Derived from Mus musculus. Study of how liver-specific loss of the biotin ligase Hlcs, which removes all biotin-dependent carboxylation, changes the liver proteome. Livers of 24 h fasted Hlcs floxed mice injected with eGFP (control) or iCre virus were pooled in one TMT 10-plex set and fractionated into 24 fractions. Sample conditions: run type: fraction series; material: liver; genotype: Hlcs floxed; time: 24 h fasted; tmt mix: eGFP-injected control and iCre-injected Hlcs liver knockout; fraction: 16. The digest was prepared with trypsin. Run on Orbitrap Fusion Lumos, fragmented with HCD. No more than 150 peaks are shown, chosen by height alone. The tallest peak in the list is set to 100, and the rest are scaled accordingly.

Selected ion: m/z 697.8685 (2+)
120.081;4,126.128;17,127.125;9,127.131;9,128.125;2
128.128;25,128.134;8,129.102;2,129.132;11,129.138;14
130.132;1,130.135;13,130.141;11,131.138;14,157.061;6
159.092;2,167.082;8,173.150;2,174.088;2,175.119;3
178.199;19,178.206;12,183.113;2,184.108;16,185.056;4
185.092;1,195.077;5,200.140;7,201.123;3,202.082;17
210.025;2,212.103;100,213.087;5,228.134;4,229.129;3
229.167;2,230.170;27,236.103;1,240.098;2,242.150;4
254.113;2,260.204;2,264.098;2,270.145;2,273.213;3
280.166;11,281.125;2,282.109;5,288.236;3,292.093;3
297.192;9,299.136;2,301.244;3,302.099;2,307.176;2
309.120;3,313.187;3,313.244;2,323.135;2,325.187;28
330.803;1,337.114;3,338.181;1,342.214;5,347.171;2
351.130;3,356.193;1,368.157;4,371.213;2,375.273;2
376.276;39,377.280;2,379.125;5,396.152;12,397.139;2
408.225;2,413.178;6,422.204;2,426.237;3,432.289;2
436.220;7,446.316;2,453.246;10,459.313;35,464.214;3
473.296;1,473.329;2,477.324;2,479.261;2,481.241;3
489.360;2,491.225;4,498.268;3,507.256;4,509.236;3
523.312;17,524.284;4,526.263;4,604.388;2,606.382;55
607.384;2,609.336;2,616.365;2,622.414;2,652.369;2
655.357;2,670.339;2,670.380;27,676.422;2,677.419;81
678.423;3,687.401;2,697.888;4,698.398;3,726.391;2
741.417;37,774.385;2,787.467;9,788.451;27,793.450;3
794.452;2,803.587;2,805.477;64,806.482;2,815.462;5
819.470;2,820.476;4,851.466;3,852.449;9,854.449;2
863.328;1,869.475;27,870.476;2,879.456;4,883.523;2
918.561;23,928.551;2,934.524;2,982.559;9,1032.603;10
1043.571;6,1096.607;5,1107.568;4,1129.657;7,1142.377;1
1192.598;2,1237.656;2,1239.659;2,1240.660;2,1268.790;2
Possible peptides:
  SNPNIQAFM(+15.99)K(+229.16) (very strong, 99%)
PTMs: oxidation on M9 and a TMT 6/10/11-plex tag on K10 | Calculated monoisotopic mass: 1393.7227 Da | Precursor mass error: -0.2 ppm | Cleavages seen: 8 of 9 | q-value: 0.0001 | From protein: Beta-hexosaminidase subunit alpha (Hexa, P29416) | Species: Mus musculus | Neutral mass: 1393.722 Da | Residues the ladder does not order: S1-N2
Explained peaks: 677.42: y4-CH4SO, 805.48: y5-CH4SO, 606.38: y3-CH4SO, 376.28: y1, 741.42: y4, 459.31: y2-CH4SO, 325.19: int PNI, 670.38: y3, 230.17: cleaved tag, 869.48: y5, 128.13: reporter, 918.56: y6-CH4SO, 202.08: b2, 126.13: reporter, 523.31: y2, 129.14: reporter, 131.14: reporter, 130.14: reporter, 396.15: b4-NH3, 129.13: reporter, 130.14: reporter, 1032.60: y7-CH4SO, 453.25: int PNIQ, 982.56: y6, 127.13: reporter, 852.45: y5-NH3, 127.13: reporter, 128.13: reporter, 1129.66: y8-CH4SO, 413.18: b4, 282.11: b3-NH3, 1096.61: y7, 524.28: int PNIQA, 526.26: b5, 120.08: Imm-F, 185.06: b2-NH3, 678.42: y4-CH4SO isotope, 313.19: int IQA, 498.27: a5, 509.24: b5-NH3, 870.48: y5 isotope, 652.37: y3-H2O, 128.13: reporter, 377.28: y1 isotope, 299.14: b3, 806.48: y5-CH4SO isotope, 347.17: int QAF, 174.09: a2, 281.13: b3-H2O, 607.38: y3-CH4SO isotope, 356.19: int NIQ, 130.13: reporter